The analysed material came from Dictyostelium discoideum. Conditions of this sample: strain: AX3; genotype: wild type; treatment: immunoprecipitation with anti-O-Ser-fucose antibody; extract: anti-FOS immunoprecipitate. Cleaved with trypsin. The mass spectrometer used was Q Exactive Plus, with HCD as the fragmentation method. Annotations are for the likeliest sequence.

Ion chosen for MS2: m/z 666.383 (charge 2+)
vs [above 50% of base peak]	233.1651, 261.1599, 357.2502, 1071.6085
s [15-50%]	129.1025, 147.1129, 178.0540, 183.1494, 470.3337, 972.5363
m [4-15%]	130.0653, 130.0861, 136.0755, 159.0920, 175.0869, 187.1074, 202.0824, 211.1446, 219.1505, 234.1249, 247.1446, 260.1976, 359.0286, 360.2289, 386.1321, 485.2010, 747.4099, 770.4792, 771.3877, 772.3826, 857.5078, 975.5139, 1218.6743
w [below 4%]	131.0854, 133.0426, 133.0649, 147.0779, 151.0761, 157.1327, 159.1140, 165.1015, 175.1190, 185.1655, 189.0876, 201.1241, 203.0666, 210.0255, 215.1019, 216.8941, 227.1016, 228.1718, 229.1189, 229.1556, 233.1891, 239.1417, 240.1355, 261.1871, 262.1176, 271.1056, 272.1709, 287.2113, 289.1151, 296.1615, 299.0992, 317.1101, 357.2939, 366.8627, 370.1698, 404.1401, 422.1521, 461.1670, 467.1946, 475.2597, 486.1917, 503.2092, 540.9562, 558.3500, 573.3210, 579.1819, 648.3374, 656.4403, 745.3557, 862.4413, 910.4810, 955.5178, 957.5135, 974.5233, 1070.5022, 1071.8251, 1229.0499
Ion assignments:
y1-H2O 129.1025
y1-NH3 130.0861
y1 147.1129
internal SV-CO 159.1140
internal LP-CO 183.1494
internal SV 187.1074
internal SN 202.0824
internal DS 203.0666
internal LP 211.1446
internal VD 215.1019
internal FV-CO 219.1505
a2 233.1651
internal FV 247.1446
y2 260.1976
b2 261.1599
internal SNS-H2O 271.1056
internal SNS 289.1151
internal DSN-H2O 299.0992
internal DSN 317.1101
y3 357.2502
b3 360.2289
internal DSNS 404.1401
y4 470.3337
b4 475.2597
y6 656.4403
b7-H2O 745.3557
y7 770.4792
y8 857.5078
y9-NH3 955.5178
b9-H2O 957.5135
y9 972.5363
b9 975.5139
y10 1071.6085
y11 1218.6743
Ranking: {"IFVDSNSVLPIK": "99%"}
Mods: none
Elemental formula: C62H102N14O18
Calculated mass: 1330.7497 Da
Bond coverage: 10 of 11
Taxon: Dictyostelium discoideum
Measured neutral mass: 1330.751 Da
Residues the ladder does not order: S7-V8